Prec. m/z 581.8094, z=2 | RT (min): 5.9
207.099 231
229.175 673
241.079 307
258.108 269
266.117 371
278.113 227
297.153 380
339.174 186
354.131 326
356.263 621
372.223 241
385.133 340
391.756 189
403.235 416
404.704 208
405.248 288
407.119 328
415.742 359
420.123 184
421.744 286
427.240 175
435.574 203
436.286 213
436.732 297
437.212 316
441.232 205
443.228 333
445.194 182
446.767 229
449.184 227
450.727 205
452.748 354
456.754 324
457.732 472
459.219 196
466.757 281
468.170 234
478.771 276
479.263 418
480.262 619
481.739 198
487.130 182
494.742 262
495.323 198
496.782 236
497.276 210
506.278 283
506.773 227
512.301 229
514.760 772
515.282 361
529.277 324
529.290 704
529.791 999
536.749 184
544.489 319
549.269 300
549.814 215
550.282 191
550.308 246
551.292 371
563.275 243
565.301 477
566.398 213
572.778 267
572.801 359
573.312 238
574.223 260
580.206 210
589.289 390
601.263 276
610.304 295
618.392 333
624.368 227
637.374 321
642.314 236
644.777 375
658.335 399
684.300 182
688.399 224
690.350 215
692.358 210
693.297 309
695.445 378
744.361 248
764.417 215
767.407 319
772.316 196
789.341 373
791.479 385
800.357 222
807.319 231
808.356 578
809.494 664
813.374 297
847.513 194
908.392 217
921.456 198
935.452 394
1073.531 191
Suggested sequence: VKKPIENM(ox)TS [very strong]
Modified residues: oxidation on M8 | Elemental formula: C49H87N13O17S | Precursor mass error: -1.8 ppm | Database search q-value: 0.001 | Source protein: Seed biotin-containing protein SBP65 (LOC101504303, A0A1S2XET4) | Protein's organism: Cicer arietinum | Measured neutral mass: 1161.604 Da | Cleavage: one end was not made by the enzyme | Order not fixed by the main ion series: V1-K2, P4-I5
Annotation: 529.29 b9²⁺ | 809.49 b7 | 356.26 b3 | 935.45 y8 | 791.48 b7-H2O | 695.45 b6 | 789.34 y7-H2O | 572.80 prec-H2O²⁺ | 354.13 y3 | 405.25 b7²⁺ | 478.77 b8²⁺ | 468.17 y4 | 207.10 y2 | 549.81 prec-CH4SO²⁺ | 436.29 b4-NH3 | 566.40 b5 | 459.22 y8-H2O²⁺

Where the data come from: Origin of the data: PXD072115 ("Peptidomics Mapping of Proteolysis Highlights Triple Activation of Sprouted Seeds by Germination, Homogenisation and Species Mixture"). Analysis was carried out on timsTOF Pro.